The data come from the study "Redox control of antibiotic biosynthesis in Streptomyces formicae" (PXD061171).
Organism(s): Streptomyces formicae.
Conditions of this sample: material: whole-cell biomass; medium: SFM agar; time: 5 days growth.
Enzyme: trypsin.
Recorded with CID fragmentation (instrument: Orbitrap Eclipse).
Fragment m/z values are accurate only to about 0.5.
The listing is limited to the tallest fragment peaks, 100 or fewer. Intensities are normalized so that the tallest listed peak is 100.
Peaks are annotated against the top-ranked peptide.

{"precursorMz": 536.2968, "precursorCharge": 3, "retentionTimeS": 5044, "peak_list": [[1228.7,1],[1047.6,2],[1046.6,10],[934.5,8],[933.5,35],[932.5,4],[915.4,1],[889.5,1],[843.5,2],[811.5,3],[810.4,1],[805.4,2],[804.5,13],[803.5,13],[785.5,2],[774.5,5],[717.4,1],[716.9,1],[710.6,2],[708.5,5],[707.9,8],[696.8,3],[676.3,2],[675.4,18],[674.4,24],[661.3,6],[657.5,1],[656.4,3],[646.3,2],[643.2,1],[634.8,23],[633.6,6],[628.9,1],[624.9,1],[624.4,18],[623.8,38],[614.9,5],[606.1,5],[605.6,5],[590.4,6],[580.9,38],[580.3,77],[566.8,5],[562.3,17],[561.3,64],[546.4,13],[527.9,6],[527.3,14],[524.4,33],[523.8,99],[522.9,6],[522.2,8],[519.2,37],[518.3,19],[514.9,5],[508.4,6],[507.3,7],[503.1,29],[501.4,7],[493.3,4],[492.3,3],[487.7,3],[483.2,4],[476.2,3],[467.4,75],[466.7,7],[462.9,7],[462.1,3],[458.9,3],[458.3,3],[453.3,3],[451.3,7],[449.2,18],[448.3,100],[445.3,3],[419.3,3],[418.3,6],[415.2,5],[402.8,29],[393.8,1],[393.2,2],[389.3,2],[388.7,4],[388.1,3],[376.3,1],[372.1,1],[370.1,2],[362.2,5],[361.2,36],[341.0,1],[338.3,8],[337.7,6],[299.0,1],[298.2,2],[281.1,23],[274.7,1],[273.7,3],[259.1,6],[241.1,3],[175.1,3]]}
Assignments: 448.3: y3, 523.8: b6^2, 580.3: b7^2, 467.4: b5^2, 561.3: y4, 623.8: b8^2, 361.2: y2, 933.5: b5, 674.4: y5, 281.1: y4^2, 518.3: a2, 449.2: y3+i, 562.3: y4+i, 804.5: b4, 803.5: y6, 546.4: b2, 1046.6: b6, 934.5: b5+i, 522.2: y8-H2O^2, 466.7: y7^2, 337.7: y5^2, 418.3: b1, 362.2: y2+i, 932.5: y7, 175.1: y1, 656.4: y5-H2O, 1047.6: b6+i, 785.5: y6-H2O, 805.4: b4+i
Shortlist:
1. (+304.21)-LQEEELLSWR - 99%
Modifications: a TMTpro tag on the N-terminus | Molecular formula: C66[13C]7H116N16[15N]2O22 | Mass error: -0.1 ppm | Bond coverage: 9 of 9 | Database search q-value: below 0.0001 | Source protein: NTP pyrophosphohydrolase including oxidative damage repair enzyme (KY5_6768c, A0A291QJV1) | Protein positions: 115-124 | Protein's organism: Streptomyces formicae | Observed mass: 1605.869 Da | Order taken from the database: none